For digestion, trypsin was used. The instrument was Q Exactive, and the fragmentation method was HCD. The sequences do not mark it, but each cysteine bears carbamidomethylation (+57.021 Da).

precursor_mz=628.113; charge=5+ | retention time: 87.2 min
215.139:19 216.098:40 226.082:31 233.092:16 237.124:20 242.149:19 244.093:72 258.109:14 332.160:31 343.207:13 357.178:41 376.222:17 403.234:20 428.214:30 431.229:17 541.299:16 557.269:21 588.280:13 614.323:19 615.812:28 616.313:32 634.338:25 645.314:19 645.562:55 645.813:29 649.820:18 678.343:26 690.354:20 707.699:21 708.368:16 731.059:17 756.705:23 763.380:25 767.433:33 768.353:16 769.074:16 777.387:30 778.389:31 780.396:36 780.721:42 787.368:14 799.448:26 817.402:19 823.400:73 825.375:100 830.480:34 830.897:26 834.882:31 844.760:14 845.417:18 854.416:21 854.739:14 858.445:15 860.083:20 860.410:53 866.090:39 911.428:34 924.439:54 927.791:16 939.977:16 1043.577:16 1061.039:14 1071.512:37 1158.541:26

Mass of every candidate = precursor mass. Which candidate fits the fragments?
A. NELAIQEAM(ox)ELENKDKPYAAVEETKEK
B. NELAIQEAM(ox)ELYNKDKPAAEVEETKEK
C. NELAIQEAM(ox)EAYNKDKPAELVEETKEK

Answer: B
Matched b and y fragment ions: 13 for A, 15 for B and 12 for C.

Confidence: 99%
Fragment ions:
m/z 634.338: y5
m/z 763.380: y6
m/z 615.812: y11^2+
m/z 858.445: y15^2+
m/z 939.977: y16^2+
m/z 1061.039: y18^2+
m/z 707.699: y18^3+
m/z 756.705: y19^3+
m/z 780.396: y20^3+
m/z 823.400: y21^3+
m/z 866.090: y22^3+
m/z 244.093: b2
m/z 357.178: b3
m/z 428.214: b4
m/z 541.299: b5
m/z 845.417: y7-NH3
m/z 226.082: b2-H2O
m/z 216.098: a2
m/z 616.313: y11^2+ isotope